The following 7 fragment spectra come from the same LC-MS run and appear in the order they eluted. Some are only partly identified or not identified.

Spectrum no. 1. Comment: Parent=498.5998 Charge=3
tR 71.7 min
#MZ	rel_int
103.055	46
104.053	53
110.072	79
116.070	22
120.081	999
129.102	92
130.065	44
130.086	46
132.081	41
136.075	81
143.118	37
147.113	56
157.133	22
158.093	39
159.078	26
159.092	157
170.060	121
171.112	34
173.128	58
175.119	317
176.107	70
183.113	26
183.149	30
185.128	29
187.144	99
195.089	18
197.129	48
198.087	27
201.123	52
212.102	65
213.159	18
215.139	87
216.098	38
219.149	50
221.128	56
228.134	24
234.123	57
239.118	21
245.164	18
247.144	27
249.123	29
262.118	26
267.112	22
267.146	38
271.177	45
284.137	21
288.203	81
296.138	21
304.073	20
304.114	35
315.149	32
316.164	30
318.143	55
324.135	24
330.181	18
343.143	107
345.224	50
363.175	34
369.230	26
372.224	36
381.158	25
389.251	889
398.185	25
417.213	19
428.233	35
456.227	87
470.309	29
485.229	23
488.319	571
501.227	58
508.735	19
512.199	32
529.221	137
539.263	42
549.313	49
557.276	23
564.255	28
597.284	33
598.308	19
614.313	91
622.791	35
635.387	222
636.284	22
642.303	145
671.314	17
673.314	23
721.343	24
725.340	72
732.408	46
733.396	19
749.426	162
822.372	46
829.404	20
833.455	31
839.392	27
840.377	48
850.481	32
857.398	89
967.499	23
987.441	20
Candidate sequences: {"WPGGMLTNFVTIR isolated at M+2": 0.99}
Peak annotations: imm. M = 104.053 | imm. F = 120.081 | y1-NH3 = 158.093 | imm. W = 159.092 | int. VT-CO = 173.128 | y1 = 175.119 | int. VT-H2O = 183.113 | int. LT-CO = 187.144 | int. LT-H2O = 197.129 | int. TN-H2O = 198.087 | int. VT = 201.123 | int. PGG = 212.102 | int. LT = 215.139 | int. TN = 216.098 | int. FV-CO = 219.149 | int. NF-CO = 234.123 | int. FV = 247.144 | int. NF = 262.118 | y2-NH3 = 271.177 | b2 = 284.137 | y2 = 288.203 | int. PGGM = 343.143 | y3-NH3 = 372.224 | y3 = 389.251 | b4 = 398.185 | int. PGGML = 456.227 | y4-H2O = 470.309 | y4 = 488.319 | a5 = 501.227 | b5 = 529.221 | int. PGGMLT = 557.276 | a6 = 614.313 | y5 = 635.387 | b6 = 642.303 | b7-H2O = 725.340 | y6-NH3 = 732.408 | y6 = 749.426 | a8 = 829.404 | y7-NH3 = 833.455 | b8-H2O = 839.392 | b8-NH3 = 840.377 | y7 = 850.481 | b8 = 857.398 | b9-NH3 = 987.441

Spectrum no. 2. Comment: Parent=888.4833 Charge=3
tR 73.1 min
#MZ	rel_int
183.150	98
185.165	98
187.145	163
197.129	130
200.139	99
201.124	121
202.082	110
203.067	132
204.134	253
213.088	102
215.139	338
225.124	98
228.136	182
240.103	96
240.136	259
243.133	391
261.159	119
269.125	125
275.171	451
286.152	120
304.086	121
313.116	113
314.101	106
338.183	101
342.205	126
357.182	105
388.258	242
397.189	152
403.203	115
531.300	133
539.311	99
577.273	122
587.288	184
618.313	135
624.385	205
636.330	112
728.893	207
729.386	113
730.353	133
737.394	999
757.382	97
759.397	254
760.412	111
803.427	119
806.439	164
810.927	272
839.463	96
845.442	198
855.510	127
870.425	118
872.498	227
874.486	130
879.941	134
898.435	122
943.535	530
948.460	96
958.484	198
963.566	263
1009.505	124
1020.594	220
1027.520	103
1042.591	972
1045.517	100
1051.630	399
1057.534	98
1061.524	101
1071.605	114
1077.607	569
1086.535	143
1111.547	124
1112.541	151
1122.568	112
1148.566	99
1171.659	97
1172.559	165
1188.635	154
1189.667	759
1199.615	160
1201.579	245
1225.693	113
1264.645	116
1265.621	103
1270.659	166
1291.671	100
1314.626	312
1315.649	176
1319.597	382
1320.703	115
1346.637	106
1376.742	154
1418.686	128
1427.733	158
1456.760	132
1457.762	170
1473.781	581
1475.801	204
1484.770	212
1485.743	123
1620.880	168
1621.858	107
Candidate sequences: {"KMSALLDLAVFPGNQGGPLEHVIAGK isolated at M+1": 0.99}
Peak annotations: y2 = 204.134 | int. LE-CO = 215.139 | int. LE-H2O = 225.124 | int. LE = 243.133 | int. PGN = 269.125 | y3 = 275.171 | int. LLD = 342.205 | y4 = 388.258 | int. MSAL = 403.203 | b5 = 531.300 | y11++ = 539.311 | y6 = 624.385 | y15-NH3++ = 728.893 | b14++ = 729.386 | y15++ = 737.394 | b7 = 759.397 | y16++ = 810.927 | b8 = 872.498 | b9 = 943.535 | y9 = 963.566 | y10 = 1020.594 | b10 = 1042.591 | y11 = 1077.607 | b11-H2O = 1171.659 | y12-NH3 = 1188.635 | b11 = 1189.667 | y14 = 1376.742 | y15-NH3 = 1456.760 | b14 = 1457.762 | y15 = 1473.781 | y16 = 1620.880

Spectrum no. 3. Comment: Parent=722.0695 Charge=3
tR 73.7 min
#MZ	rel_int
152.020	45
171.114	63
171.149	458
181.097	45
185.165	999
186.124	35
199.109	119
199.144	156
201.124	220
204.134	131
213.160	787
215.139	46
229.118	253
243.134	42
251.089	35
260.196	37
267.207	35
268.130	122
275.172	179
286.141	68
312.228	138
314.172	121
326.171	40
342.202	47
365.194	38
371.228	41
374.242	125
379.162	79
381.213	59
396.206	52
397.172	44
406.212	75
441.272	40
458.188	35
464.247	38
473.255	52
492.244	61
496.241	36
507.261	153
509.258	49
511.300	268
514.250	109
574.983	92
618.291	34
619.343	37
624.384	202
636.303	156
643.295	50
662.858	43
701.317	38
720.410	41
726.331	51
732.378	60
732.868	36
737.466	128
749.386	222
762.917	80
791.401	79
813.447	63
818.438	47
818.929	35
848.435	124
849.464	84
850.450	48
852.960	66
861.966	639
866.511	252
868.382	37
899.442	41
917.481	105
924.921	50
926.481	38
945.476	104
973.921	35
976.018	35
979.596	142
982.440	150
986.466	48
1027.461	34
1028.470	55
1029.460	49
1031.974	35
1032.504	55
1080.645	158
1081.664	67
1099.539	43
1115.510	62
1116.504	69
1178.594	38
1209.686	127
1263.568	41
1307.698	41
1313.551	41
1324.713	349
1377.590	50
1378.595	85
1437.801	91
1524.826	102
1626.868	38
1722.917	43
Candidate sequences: {"VIVEPTSIDETIEILHNIK isolated at M+1": 0.85, "VIVEPTTVDETIEILHNIK isolated at M+1": 0.10}
Different peptides fit this precursor.
Peak annotations for the first candidate: int. PT-CO = 171.114 | int. PT-H2O = 181.097 | a2 = 185.165 | int. PT = 199.109 | int. SI = 201.124 | b2 = 213.160 | int. TI = 215.139 | int. VE = 229.118 | int. IE = 243.134 | y2 = 260.196 | int. PTS-H2O = 268.130 | int. PTS = 286.141 | b3 = 312.228 | int. VEP = 326.171 | int. IVE = 342.202 | int. LHN = 365.194 | y3 = 374.242 | b4 = 441.272 | y4 = 511.300 | int. PTSID = 514.250 | y5 = 624.384 | int. PTSIDE = 643.295 | y11++ = 662.858 | y6 = 737.466 | y13++ = 762.917 | y14++ = 813.447 | y15-H2O++ = 852.960 | y15++ = 861.966 | y7 = 866.511 | y16-H2O++ = 917.481 | y16++ = 926.481 | y17++ = 976.018 | y8 = 979.596 | y9 = 1080.645 | y10 = 1209.686 | y11-NH3 = 1307.698 | y11 = 1324.713 | y12 = 1437.801 | y13 = 1524.826 | y15 = 1722.917

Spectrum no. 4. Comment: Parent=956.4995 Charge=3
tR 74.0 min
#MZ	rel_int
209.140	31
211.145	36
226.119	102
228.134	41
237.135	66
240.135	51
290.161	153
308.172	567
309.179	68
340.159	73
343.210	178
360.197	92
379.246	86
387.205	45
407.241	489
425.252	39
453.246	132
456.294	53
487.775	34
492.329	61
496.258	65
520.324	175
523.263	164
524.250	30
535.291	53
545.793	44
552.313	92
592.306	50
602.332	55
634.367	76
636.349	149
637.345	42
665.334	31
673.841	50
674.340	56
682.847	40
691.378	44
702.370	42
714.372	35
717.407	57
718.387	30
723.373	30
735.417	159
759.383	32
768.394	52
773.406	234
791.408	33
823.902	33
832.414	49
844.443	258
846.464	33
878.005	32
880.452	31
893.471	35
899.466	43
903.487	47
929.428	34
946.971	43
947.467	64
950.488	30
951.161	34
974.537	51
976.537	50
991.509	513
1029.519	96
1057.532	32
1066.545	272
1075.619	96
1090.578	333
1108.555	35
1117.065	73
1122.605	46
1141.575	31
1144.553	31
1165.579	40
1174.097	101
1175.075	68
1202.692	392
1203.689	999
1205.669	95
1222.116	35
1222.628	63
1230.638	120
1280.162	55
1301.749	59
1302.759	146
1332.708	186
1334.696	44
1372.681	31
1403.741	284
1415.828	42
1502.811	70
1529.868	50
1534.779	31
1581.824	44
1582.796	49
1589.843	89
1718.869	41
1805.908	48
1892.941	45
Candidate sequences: {"GIHVINTPAASSESVAELVFAHLYGGAR isolated at M+1": 0.99}
Peak annotations: int. HV-CO = 209.140 | int. IN = 228.134 | int. HV = 237.135 | int. PAA = 240.135 | b3-H2O = 290.161 | b3 = 308.172 | b6-NH3++ = 309.179 | y4 = 360.197 | a4 = 379.246 | y7++ = 387.205 | b4 = 407.241 | b10++ = 487.775 | a5 = 492.329 | y9++ = 496.258 | b5 = 520.324 | y5 = 523.263 | y10++ = 545.793 | y11++ = 602.332 | b6 = 634.367 | y6 = 636.349 | b14-H2O++ = 673.841 | b14-NH3++ = 674.340 | b14++ = 682.847 | y13++ = 702.370 | b7-H2O = 717.407 | b7-NH3 = 718.387 | b15-H2O++ = 723.373 | b7 = 735.417 | b16-NH3++ = 759.383 | y7 = 773.406 | b17-NH3++ = 823.902 | b17++ = 832.414 | y8 = 844.443 | b18-NH3++ = 880.452 | y26+++ = 899.466 | y18++ = 946.971 | y18++ iso1 = 947.467 | prec-NH3+++ = 950.488 | b10 = 974.537 | y9 = 991.509 | y21-H2O++ = 1057.532 | y21++ = 1066.545 | y10 = 1090.578 | y22-NH3++ = 1108.555 | y22++ = 1117.065 | y23-NH3++ = 1165.579 | y23++ = 1174.097 | y24-NH3++ = 1222.116 | y24-NH3++ iso1 = 1222.628 | y24++ = 1230.638 | y25++ = 1280.162 | y12 = 1332.708 | y13 = 1403.741 | y14 = 1502.811 | b16 = 1534.779 | y15 = 1589.843 | y16 = 1718.869 | y17 = 1805.908 | y18 = 1892.941

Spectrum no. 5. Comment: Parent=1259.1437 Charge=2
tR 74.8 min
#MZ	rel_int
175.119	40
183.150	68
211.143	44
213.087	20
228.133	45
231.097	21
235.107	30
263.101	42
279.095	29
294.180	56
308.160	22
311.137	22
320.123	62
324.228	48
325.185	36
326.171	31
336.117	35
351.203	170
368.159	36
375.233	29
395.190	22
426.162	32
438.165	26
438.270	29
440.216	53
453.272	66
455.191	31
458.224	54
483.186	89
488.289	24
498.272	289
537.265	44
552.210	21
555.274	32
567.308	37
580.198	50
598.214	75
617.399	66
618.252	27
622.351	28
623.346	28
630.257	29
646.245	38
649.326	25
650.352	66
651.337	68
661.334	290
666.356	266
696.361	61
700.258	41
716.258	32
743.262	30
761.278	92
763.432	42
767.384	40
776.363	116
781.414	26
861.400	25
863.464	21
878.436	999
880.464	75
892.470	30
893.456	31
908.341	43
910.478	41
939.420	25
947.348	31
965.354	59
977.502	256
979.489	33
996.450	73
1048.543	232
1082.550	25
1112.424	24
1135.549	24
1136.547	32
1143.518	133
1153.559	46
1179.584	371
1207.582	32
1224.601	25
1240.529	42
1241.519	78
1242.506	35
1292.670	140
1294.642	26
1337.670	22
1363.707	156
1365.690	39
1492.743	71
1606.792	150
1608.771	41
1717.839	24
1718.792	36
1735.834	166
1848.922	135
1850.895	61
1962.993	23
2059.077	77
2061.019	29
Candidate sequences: {"ETLNPILENEAIMAVPDQYSIR isolated at M+1": 0.99}
Peak annotations: y1 = 175.119 | int. PI-CO = 183.150 | int. PI = 211.143 | b2-H2O = 213.087 | int. LN = 228.133 | b2 = 231.097 | int. PIL = 324.228 | int. LNP = 325.185 | b3-H2O = 326.171 | y3 = 375.233 | int. LNPI = 438.270 | b4-H2O = 440.216 | int. PILE = 453.272 | b4 = 458.224 | b5-H2O = 537.265 | b5 = 555.274 | y5-NH3 = 649.326 | b6-H2O = 650.352 | b6-NH3 = 651.337 | y5 = 666.356 | b7-H2O = 763.432 | y7-NH3 = 861.400 | y7 = 878.436 | b8-H2O = 892.470 | b8-NH3 = 893.456 | b8 = 910.478 | y8 = 977.502 | y9 = 1048.543 | b10-H2O = 1135.549 | b10-NH3 = 1136.547 | b10 = 1153.559 | y10 = 1179.584 | b11-NH3 = 1207.582 | b11 = 1224.601 | y11 = 1292.670 | b12 = 1337.670 | y12 = 1363.707 | y13 = 1492.743 | y14 = 1606.792 | y15-H2O = 1717.839 | y15-NH3 = 1718.792 | y15 = 1735.834 | y16 = 1848.922 | b17 = 1850.895 | y18 = 2059.077

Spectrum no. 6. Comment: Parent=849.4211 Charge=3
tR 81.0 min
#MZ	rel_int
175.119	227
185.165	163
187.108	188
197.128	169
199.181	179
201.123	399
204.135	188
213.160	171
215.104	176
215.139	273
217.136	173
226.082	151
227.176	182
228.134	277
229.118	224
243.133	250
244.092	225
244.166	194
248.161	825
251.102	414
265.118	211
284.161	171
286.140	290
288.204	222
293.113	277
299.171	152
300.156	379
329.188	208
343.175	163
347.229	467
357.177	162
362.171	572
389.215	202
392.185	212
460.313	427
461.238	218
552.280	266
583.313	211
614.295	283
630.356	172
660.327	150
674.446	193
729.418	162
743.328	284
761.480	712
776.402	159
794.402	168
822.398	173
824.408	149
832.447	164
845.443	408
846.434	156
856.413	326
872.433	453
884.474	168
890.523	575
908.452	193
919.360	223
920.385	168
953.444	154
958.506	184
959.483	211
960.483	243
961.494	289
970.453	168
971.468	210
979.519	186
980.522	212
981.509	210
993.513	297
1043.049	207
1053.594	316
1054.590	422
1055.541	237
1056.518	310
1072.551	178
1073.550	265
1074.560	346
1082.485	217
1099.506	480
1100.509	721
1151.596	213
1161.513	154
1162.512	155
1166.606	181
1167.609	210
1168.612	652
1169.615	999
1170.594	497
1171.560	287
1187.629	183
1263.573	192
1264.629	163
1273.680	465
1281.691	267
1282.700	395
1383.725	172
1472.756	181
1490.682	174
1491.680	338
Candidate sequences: {"WGVAAEELNEYLDYESTLLVTK isolated at M+3": 0.85, "WGVAAEELN[Deamidated]EYLDYESTLLVTK isolated at M+2": 0.15}
A deamidated peptide is hard to tell from a heavier isotope of the unmodified one.
Peak annotations for the first candidate: int. GVA = 228.134 | y2 = 248.161 | int. GVAA = 299.171 | b3 = 343.175 | y3 = 347.229 | int. ELN = 357.177 | int. YLD = 392.185 | y4 = 460.313 | b6 = 614.295 | y6 = 674.446 | b7 = 743.328 | y7 = 761.480 | b8 = 856.413 | y8 = 890.523 | b9-NH3 = 953.444 | b9 = 970.453 | y9 = 1053.594 | y9 iso1 = 1054.590 | y18-H2O++ = 1056.518 | b10-NH3 = 1082.485 | b10 = 1099.506 | b10 iso1 = 1100.509 | y10-NH3 = 1151.596 | y10 = 1168.612 | y10 iso1 = 1169.615 | y21-NH3++ = 1170.594 | y11 = 1281.691 | y11 iso1 = 1282.700 | b13 = 1490.682 | b13 iso1 = 1491.680

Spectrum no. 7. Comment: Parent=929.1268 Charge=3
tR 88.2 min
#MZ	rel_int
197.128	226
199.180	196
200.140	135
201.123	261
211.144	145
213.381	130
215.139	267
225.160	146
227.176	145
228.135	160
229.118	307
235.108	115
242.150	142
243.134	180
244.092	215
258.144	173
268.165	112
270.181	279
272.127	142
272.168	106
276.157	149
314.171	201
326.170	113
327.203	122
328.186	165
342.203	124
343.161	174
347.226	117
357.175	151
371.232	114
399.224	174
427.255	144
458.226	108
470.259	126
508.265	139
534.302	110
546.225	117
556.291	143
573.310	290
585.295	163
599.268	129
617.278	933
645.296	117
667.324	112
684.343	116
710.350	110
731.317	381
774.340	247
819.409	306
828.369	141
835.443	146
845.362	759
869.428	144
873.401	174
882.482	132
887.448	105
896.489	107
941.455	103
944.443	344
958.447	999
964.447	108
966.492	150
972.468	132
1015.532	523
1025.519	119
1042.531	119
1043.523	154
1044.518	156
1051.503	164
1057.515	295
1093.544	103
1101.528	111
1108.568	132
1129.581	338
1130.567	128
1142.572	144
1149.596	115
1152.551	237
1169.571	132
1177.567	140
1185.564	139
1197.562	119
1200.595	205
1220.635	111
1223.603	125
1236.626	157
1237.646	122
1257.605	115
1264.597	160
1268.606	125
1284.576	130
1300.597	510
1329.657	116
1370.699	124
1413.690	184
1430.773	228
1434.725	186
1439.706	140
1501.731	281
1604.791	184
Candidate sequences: {"GLVEADMEVVVDLIDQVINNPEN[Deamidated]EK isolated at M+2": 0.65}
Peak annotations: y2-H2O = 258.144 | b3 = 270.181 | y2 = 276.157 | int. VVD = 314.171 | int. VIN = 327.203 | int. EVV = 328.186 | int. LVE = 342.203 | int. DQV = 343.161 | int. IDQ = 357.175 | a4 = 371.232 | b4 = 399.224 | int. EVVV = 427.255 | b5 = 470.259 | b6 = 585.295 | y5-H2O = 599.268 | y5 = 617.278 | y6 = 731.317 | b8 = 845.362 | b9 = 944.443 | y8 = 958.447 | y18-H2O++ = 1025.519 | b10 = 1043.523 | b10 iso1 = 1044.518 | y9 = 1057.515 | b11 = 1142.572 | y10 = 1185.564 | b12 = 1257.605 | y11 = 1300.597 | b13 = 1370.699 | y12 = 1413.690

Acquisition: Sample origin: Maribacter sp. MAR_2009_72. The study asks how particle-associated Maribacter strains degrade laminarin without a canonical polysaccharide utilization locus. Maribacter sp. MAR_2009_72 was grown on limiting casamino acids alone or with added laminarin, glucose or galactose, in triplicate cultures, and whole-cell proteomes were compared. The sample: strain: MAR_2009_72 (DSM 29384); material: cells; medium: HaHa_100V with 0.3 g/L casamino acids; treatment: galactose; dose: 2 g/L; time: harvest at OD600 0.25. Proteolysis: trypsin. The fragmentation method was HCD, and the measurements were made on Q Exactive HF.